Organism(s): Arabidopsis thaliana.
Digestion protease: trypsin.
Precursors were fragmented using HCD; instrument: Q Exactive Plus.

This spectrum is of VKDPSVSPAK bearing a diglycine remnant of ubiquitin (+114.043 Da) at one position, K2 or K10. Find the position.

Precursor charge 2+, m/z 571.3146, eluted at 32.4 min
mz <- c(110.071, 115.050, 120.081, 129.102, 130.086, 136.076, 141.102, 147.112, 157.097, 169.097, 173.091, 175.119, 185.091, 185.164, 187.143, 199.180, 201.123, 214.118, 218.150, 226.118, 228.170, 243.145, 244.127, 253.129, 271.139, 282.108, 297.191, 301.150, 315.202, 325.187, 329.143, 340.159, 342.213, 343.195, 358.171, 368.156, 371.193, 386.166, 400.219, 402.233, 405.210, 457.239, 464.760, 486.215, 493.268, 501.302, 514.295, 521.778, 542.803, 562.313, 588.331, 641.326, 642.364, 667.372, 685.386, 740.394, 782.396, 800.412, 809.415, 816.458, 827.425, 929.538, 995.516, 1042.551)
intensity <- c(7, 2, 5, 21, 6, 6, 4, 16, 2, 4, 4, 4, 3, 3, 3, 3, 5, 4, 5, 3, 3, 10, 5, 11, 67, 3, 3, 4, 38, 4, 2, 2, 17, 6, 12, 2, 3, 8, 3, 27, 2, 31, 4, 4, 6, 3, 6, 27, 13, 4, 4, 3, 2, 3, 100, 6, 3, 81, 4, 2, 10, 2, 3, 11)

The residue carrying it is K2: VK(+114.04)DPSVSPAK. Ion evidence (b3 at 457.239, y7 at 685.386 and y8 at 800.412) fits K2, not K10.

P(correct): 99%
Fragment matches:
685.39,y7
800.41,y8
315.20,y3
457.24,b3
521.78,y9 2+
402.23,y4
129.10,y1-H2O
342.21,b2
147.11,y1
358.17,internal K(+114.04)D
1042.55,y9
827.43,b7
740.39,b6
130.09,y1-NH3
343.20,y7 2+
201.12,y2-NH3
218.15,y2
562.31,precursor-H2O 2+
809.42,b7-H2O
588.33,y6
141.10,internal PA-CO
169.10,internal PA
325.19,b2-NH3
667.37,y7-H2O
501.30,y5
641.33,b5
297.19,y3-H2O
782.40,y8-H2O
371.19,internal PSVS
995.52,b9
185.09,internal PS
157.10,internal PS-CO
405.21,b7-H2O 2+